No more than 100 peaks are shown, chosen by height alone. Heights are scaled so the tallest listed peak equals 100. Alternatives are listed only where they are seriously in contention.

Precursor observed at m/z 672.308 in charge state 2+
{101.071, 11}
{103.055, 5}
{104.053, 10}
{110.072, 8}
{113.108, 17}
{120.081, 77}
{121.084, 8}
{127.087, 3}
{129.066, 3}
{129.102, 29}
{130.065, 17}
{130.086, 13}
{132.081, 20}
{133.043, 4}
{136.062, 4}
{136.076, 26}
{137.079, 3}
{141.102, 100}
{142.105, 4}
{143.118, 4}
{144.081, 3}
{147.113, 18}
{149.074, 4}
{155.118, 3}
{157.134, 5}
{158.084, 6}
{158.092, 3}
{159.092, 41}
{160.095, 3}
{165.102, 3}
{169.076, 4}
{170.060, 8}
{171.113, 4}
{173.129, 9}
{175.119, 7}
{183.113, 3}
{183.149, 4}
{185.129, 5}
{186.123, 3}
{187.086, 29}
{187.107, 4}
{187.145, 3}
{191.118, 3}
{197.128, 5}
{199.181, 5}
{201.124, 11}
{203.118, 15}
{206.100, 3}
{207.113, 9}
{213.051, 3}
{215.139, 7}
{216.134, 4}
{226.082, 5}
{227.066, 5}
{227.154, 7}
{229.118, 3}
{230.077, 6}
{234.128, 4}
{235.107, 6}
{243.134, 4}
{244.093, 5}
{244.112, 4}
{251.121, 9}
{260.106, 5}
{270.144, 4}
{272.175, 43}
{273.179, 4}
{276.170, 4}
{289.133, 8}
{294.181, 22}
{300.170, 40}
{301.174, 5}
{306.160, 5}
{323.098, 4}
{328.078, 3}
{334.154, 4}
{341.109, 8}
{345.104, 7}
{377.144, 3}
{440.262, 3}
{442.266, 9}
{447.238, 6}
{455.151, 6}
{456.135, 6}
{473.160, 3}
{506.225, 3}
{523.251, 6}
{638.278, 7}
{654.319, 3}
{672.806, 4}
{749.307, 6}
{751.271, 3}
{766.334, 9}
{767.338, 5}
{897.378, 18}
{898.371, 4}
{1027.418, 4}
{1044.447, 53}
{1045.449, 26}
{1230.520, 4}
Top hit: LWFMQDNDFK - 99%
Mods: none; Theoretical neutral mass: 1342.6016 Da; Cleavages seen: 8 of 9; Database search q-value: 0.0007; Protein match: Bm13793 (Bm13793, A0A0H5S100); Residues: 577-586; Taxon: Brugia malayi; Order taken from the database: N7-D8
Peak identities:
101.071  imm. Q
104.053  imm. M
120.081  imm. F
121.084  imm. F iso1
129.102  y1-H2O
130.086  y1-NH3
147.113  y1
159.092  imm. W
160.095  imm. W iso1
272.175  a2
273.179  a2 iso1
276.170  y2-H2O
294.181  y2
300.170  b2
301.174  b2 iso1
345.104  int. DND
377.144  int. NDF
447.238  b3
473.160  int. QDND
506.225  y4-NH3
523.251  y4
638.278  y5
749.307  y6-NH3
766.334  y6
767.338  y6 iso1
897.378  y7
1027.418  y8-NH3
1044.447  y8
1045.449  y8 iso1
1230.520  y9

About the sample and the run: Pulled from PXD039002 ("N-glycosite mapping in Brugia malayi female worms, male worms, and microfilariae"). Taxon: Brugia malayi. Conditions of this sample: material: microfilariae; time: microfilariae; treatment: PNGase F deglycosylation in 18O water; extract: total tryptic peptides (no enrichment). Protein digestion was performed with trypsin. Instrument: Q Exactive; fragmentation: HCD.